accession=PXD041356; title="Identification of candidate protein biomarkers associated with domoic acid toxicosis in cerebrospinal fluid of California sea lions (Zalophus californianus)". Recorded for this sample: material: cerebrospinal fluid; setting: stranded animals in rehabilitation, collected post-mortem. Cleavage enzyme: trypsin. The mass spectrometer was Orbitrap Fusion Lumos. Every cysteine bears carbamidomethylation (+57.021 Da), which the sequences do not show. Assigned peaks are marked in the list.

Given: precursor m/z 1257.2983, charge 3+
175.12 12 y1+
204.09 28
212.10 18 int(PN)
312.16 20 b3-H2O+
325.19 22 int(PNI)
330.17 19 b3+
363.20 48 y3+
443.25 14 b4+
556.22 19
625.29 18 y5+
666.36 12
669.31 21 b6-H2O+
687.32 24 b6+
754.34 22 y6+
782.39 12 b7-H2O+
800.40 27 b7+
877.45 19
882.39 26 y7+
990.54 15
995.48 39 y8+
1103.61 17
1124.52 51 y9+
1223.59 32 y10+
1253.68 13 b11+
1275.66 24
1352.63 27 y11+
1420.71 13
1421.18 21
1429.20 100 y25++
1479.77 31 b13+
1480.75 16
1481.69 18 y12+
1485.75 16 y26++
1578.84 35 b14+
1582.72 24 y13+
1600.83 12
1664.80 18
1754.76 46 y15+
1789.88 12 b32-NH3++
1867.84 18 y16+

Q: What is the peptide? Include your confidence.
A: LSELEDLLPSRPEVPNIIGDTEEVELQEFDSTR - 99%